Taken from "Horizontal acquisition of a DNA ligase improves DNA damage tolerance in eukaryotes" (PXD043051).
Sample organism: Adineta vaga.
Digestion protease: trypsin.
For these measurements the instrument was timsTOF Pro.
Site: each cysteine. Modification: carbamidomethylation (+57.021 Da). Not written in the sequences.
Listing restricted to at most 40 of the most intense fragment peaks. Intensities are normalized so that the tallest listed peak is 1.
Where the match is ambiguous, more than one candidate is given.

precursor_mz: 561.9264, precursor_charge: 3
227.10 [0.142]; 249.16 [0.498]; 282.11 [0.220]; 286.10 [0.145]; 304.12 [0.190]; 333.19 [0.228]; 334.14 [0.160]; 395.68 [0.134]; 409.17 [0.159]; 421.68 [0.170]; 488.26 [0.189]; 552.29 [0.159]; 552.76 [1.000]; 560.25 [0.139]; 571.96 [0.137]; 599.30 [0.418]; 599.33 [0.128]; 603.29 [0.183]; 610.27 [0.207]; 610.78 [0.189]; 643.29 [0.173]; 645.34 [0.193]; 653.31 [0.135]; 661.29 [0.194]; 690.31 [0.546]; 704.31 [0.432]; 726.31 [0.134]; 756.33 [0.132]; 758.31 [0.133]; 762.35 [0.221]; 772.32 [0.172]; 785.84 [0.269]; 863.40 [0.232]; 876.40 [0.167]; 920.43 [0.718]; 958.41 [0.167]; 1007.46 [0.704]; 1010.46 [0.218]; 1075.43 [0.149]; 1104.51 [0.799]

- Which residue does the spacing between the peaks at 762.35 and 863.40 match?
  Difference 101.05, in line with threonine (T) (residue mass 101.05).

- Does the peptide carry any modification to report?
  Modifications to report: none.

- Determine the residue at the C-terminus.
  The residue is lysine (K).

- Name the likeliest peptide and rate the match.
  1) LYSTDPSGTYHEWK [99%]

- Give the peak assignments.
  249.16 = a2 | 286.10 = internal-STD-18 | 304.12 = internal-STD | 333.19 = y2 | 409.17 = internal-SGTY | 552.76 = y9(2+) | 599.30 = y4 | 610.27 = y10(2+) | 704.31 = y12(2+) | 762.35 = y5 | 785.84 = y13(2+) | 863.40 = y6 | 920.43 = y7 | 1007.46 = y8 | 1104.51 = y9

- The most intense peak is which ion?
  m/z 552.76 is assigned as y9(2+), that is, the last 9 residues (PSGTYHEWK), charge 2+.

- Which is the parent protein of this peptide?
  C3H1-type domain-containing protein (EDS130_LOCUS19240, A0A814N366, Adineta ricciae), residues 211 to 224 (shared; other genes: 12).

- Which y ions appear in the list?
  y2, y4, y5, y6, y7, y8, y9, y10, y12 and y13.

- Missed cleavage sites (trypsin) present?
  There are none.